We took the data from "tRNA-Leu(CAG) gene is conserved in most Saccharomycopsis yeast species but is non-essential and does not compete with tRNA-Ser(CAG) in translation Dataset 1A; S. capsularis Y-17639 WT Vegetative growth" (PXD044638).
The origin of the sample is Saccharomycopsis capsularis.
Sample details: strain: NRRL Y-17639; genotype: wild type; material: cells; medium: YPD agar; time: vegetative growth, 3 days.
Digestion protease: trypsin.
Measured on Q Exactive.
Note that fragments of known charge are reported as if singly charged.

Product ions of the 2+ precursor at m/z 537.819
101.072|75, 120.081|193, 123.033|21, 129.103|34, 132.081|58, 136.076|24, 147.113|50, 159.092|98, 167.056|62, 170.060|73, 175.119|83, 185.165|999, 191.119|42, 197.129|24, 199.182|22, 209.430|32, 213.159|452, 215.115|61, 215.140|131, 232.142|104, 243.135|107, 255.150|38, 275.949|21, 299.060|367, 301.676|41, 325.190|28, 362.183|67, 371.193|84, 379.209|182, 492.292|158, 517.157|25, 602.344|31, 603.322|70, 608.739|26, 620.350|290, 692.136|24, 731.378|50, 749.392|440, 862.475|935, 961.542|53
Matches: {"LVLEQLFGR": 0.99}
Modifications: none
Theoretical neutral mass: 1073.6233 Da
Intensity explained: 80%
Bond coverage: 8 of 8
Protein match: Luc7 protein (DASC09_031720, A0AAV5QM33)
Assigned peaks: 101.072 is Imm-Q | 120.081 is Imm-F | 175.119 is y1 | 185.165 is a2 | 213.159 is b2 | 215.115 is y2-NH3 | 215.140 is LE-CO internal | 232.142 is y2 | 243.135 is LE internal | 362.183 is y3-NH3 | 371.193 is LEQ internal | 379.209 is y3 | 492.292 is y4 | 603.322 is y5-NH3 | 620.350 is y5 | 731.378 is y6-H2O | 749.392 is y6 | 862.475 is y7 | 961.542 is y8